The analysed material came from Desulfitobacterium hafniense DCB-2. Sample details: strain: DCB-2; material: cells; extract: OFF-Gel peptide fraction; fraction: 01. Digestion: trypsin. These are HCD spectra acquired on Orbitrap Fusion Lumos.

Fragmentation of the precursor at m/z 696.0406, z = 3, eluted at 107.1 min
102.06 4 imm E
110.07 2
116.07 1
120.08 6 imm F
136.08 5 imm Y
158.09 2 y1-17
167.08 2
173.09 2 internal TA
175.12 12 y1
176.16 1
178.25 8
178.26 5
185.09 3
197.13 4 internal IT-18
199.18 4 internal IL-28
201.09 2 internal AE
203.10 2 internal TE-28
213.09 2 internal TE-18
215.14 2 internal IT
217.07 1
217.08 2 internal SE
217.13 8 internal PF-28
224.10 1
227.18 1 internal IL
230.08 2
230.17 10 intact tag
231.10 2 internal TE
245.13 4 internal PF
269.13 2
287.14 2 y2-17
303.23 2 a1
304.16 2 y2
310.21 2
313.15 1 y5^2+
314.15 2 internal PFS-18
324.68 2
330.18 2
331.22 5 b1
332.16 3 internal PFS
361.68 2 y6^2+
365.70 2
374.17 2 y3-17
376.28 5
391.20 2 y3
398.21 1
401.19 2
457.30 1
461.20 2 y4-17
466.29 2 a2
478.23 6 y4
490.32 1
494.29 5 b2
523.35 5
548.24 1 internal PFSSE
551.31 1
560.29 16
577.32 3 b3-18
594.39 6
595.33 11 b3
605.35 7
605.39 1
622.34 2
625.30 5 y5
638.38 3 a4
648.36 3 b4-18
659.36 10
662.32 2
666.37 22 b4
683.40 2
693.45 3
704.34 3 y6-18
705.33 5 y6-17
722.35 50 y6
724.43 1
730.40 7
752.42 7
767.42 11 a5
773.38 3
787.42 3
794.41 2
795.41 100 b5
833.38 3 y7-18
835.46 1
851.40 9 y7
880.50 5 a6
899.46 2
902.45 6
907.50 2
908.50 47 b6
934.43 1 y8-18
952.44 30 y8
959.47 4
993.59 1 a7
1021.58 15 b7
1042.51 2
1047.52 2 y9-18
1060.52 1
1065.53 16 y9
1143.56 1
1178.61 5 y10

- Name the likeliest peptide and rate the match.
  1. [+229.1629]-TYTAEILITEPFSSER - 99%

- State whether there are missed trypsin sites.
  None present.

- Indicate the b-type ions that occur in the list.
  b1, b2, b3, b4, b5, b6 and b7.

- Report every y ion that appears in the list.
  y1, y2, y3, y4, y5, y6, y7, y8, y9 and y10.

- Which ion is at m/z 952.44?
  The annotation at m/z 952.44 is y8, which stands for the last 8 residues (TEPFSSER), charge 1+.